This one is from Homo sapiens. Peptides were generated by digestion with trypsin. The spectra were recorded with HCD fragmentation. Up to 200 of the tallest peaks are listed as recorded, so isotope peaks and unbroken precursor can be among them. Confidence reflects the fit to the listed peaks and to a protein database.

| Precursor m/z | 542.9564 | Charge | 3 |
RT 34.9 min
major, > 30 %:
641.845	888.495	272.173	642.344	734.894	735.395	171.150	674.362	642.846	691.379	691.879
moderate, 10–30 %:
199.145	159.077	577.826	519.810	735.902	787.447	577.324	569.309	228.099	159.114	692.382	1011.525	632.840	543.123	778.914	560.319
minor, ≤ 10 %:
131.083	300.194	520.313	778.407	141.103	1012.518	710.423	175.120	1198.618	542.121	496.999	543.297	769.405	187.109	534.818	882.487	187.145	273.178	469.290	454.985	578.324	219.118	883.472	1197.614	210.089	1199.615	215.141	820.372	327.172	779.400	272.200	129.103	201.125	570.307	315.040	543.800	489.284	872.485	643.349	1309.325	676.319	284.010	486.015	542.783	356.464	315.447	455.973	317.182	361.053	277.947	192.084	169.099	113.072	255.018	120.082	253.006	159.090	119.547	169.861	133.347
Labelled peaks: [(131.083, "a2"), (159.077, "b2"), (159.114, "internal SV-CO"), (169.099, "internal SV-H2O"), (175.120, "y1"), (187.109, "internal SV"), (228.099, "b3-H2O"), (272.173, "y2"), (273.178, "y2+i"), (327.172, "b4-H2O"), (469.290, "y8^2"), (519.810, "y9^2"), (520.313, "y9^2+i"), (577.324, "y10^2"), (577.826, "y10^2+i"), (578.324, "y10^2+2i"), (632.840, "y11-H2O^2"), (641.845, "y11^2"), (642.344, "y11^2+i"), (642.846, "y11^2+2i"), (643.349, "y11^2+3i"), (691.379, "y12^2"), (691.879, "y12^2+i"), (692.382, "y12^2+2i"), (710.423, "y6"), (734.894, "y13^2"), (735.395, "y13^2+i"), (735.902, "y13^2+2i"), (769.405, "y14-H2O^2"), (778.407, "y14^2"), (778.914, "y14^2+i")]
Peptide: ASSVEDTARPLVEPR [99%]
Mods: none
Formula: C68H115N21O25
Mass error: +6.2 ppm
Explained intensity: 61%
Backbone bonds with an ion: 10 of 14
Organism: Homo sapiens
Neutral mass: 1625.847 Da